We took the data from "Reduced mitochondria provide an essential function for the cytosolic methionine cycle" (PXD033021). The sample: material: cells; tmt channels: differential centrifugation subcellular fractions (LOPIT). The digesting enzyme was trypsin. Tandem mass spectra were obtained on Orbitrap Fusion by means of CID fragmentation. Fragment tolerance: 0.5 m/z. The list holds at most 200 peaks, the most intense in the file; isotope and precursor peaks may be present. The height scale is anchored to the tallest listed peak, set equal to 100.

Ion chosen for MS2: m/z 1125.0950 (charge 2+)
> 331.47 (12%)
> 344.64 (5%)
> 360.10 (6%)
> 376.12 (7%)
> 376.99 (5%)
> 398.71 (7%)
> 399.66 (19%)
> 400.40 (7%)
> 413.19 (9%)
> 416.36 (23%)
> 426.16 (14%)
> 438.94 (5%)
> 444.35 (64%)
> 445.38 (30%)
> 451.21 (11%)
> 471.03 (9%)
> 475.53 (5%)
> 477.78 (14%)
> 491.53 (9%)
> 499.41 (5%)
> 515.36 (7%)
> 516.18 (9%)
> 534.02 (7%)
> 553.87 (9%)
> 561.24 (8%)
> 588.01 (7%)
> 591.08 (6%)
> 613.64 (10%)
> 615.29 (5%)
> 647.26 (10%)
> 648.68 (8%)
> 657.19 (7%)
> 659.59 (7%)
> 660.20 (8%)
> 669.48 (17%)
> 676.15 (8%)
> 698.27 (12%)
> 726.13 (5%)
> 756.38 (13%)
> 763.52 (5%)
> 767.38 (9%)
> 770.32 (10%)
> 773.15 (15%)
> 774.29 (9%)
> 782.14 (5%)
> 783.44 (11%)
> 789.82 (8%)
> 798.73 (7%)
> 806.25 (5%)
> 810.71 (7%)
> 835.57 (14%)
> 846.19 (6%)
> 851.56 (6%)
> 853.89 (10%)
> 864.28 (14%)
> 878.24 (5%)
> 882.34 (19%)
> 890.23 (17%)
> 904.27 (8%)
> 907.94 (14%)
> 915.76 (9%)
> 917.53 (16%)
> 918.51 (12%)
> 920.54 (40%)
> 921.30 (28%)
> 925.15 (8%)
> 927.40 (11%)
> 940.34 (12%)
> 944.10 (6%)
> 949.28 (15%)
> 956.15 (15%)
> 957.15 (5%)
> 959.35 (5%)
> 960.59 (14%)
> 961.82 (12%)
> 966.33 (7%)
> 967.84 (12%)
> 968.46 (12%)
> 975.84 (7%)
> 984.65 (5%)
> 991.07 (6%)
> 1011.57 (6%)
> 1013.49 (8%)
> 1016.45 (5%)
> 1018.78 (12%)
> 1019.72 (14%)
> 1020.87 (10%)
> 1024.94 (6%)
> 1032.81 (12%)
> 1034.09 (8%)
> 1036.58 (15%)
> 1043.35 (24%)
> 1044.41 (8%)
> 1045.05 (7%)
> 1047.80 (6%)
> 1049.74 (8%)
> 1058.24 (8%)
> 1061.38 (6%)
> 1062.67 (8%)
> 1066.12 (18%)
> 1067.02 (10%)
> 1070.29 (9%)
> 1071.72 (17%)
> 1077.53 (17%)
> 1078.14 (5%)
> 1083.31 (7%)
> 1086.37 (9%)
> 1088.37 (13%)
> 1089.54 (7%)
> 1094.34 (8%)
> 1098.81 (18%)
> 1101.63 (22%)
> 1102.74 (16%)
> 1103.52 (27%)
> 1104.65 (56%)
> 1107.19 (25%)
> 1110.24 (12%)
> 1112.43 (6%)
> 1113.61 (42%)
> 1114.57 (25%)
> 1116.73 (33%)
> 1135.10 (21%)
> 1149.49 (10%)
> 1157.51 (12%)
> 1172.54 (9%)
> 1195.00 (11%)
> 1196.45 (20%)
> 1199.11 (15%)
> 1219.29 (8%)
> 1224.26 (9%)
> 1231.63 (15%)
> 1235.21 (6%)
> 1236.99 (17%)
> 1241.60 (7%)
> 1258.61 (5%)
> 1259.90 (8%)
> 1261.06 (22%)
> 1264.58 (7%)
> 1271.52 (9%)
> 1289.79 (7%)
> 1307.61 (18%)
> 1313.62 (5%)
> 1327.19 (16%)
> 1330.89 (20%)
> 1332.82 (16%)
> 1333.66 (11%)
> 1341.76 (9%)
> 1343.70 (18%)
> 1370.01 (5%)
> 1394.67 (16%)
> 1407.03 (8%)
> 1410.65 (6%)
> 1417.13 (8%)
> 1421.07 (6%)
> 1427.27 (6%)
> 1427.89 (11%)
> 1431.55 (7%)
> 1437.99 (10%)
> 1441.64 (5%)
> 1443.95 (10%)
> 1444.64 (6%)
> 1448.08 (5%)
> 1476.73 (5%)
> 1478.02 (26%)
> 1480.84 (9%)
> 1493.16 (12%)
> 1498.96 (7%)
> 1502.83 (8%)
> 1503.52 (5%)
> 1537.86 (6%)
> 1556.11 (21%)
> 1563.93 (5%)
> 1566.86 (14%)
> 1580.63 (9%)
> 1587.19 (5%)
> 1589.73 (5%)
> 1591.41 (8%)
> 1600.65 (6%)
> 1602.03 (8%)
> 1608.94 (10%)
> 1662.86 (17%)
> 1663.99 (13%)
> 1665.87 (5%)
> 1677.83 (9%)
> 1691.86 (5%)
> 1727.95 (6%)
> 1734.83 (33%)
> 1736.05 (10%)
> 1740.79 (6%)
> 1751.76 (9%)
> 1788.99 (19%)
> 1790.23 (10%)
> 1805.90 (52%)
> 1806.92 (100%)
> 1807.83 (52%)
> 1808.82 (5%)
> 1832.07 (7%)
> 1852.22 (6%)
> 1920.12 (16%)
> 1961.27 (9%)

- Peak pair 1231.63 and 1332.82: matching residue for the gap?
  The two peaks differ by 101.19; this matches threonine (T), residue mass 101.05.

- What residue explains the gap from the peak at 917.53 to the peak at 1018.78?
  The residue matching the gap of 101.25 is threonine (T), residue mass 101.05.

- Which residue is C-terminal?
  R, that is, arginine.

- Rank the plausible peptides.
  [TMT6plex]-TLPQTFTTPIFWAPEDR, probability 99%

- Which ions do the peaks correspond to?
  a2 (416.36), b2 (444.35), y4 (516.18), b4 (669.48), y6-17 (756.38), b5 (770.32), b6 (917.53), y7 (920.54), y8-17 (1016.45), b7 (1018.78), b8-18 (1101.63), b8-18 13C (1102.74), y9-17 (1113.61), y9-17 13C (1114.57), y10 (1231.63), y11 (1332.82), y11 13C (1333.66), b11 (1476.73), y13 (1580.63), b12 (1662.86), b12 13C (1663.99), y14-17 (1691.86), y15 (1805.90)

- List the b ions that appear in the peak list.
  b2, b4, b5, b6, b7, b11 and b12.

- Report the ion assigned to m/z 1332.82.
  Ion y11 is the peak at m/z 1332.82: the last 11 residues (TTPIFWAPEDR), charge 1+.

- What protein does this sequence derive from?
  Cobalamin biosynthesis protein CobT (PAPYR_335, A0ABQ8UVF1), residues 884 to 900.

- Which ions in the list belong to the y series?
  y4, y7, y10, y11, y13 and y15.